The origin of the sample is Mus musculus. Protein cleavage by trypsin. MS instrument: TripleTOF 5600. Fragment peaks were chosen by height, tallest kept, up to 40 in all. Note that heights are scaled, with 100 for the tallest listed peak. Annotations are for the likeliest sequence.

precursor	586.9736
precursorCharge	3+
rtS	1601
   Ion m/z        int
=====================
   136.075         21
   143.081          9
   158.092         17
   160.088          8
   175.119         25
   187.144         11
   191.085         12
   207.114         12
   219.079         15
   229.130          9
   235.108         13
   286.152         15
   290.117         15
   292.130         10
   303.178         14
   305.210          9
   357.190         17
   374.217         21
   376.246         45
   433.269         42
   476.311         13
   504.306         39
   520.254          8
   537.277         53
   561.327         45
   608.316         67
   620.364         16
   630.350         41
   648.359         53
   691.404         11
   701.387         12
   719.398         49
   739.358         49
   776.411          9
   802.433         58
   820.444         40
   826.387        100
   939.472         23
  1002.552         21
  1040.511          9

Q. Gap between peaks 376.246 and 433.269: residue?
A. The two peaks differ by 57.023; this matches glycine (G), residue mass 57.021.

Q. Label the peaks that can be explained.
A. 175.119 (y1 +R) | 303.178 (y3 +GA) | 374.217 (y4 +A) | 537.277 (y5 +Y) | 608.316 (y6 +A) | 739.358 (y7 +M) | 826.387 (y8 +S) | 939.472 (y9 +L) | 1040.511 (y10 +T) | 376.246 (b1 +[iTRAQ8plex]-A) | 433.269 (b2 +G) | 504.306 (b3 +A) | 561.327 (b4 +G) | 648.359 (b5 +S) | 719.398 (b6 +A) | 820.444 (b7 +T) | 158.092 (y1-17) | 229.130 (y2-17) | 286.152 (y3-17) | 357.190 (y4-17) | 520.254 (y5-17) | 630.350 (b5-18) | 701.387 (b6-18) | 802.433 (b7-18) | 1002.552 (b9-18) | 476.311 (a3) | 620.364 (a5) | 691.404 (a6) | 191.085 (SM-28 internal) | 207.114 (AY-28 internal) | 219.079 (SM internal) | 235.108 (AY internal) | 290.117 (SMA internal) | 292.130 (YAG internal) | 136.075 (immonium Y) | 305.210 (whole tag)

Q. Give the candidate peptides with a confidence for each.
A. [iTRAQ8plex]-AGAGSATLSMAYAGAR
Probability: 99%

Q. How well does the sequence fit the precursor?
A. With a calculated m/z of 586.9752, the error comes to -2.7 ppm.